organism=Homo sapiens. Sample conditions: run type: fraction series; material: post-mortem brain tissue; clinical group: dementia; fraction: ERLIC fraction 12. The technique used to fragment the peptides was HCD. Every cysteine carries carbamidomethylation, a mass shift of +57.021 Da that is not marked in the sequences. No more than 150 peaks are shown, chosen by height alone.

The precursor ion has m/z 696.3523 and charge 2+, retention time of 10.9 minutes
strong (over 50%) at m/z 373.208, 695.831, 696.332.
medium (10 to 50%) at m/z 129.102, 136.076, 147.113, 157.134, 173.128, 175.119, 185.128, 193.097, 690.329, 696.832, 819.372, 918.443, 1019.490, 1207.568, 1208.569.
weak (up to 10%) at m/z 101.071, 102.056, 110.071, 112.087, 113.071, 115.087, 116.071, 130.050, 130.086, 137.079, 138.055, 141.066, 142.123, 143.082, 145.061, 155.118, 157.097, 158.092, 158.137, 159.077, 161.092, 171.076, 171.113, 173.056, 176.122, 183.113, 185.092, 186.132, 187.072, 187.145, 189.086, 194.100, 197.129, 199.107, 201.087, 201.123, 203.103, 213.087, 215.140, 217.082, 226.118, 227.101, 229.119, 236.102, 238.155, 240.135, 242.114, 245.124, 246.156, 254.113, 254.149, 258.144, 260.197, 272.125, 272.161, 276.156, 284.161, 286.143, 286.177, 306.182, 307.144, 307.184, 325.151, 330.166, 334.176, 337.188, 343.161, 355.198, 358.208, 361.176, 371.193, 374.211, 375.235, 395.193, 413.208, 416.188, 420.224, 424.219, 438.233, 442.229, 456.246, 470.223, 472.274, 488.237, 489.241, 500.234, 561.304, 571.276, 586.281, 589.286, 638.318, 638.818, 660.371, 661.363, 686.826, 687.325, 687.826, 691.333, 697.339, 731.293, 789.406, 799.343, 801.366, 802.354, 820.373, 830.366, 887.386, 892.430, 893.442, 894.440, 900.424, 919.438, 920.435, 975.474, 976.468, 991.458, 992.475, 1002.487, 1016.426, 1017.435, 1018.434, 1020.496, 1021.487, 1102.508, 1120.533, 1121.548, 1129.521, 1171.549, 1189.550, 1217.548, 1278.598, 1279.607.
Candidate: IASTTVETTDPEK (probable, 90%)
Elemental formula: C58H98N14O25 | Calculated mass: 1390.6828 Da | Mass error: +5.2 ppm | Explained intensity: 49% | Source protein: Rab GDP dissociation inhibitor alpha (GDI1, P31150) | Protein positions: 352-364
Ion assignments:
147.11  y1
276.16  y2
488.24  y4
589.29  y5
690.33  y6
819.37  y7
918.44  y8
1120.53  y10
1207.57  y11
1278.60  y12
185.13  b2
272.16  b3
373.21  b4
1019.49  b10
129.10  y1-H2O
130.09  y1-NH3
258.14  y2-H2O
470.22  y4-H2O
571.28  y5-H2O
801.37  y7-H2O
802.35  y7-NH3
900.42  y8-H2O
1189.55  y11-H2O
254.15  b3-H2O
355.20  b4-H2O
456.25  b5-H2O
157.13  a2
141.07  internal AS-H2O
159.08  internal AS
161.09  internal ST-CO
171.08  internal ST-H2O
173.13  internal TV-CO
183.11  internal TV-H2O
185.09  internal DP-CO
189.09  internal ST
199.11  internal PE-CO
201.12  internal TV
203.10  internal TT
213.09  internal DP
217.08  internal TD
227.10  internal PE
229.12  internal VE
330.17  internal TVE
102.06  E immonium
158.14  a2 M+1
186.13  b2 M+1
374.21  b4 M+1
489.24  y4 M+1
691.33  y6 M+1
820.37  y7 M+1
1020.50  b10 M+1
1208.57  y11 M+1
1279.61  y12 M+1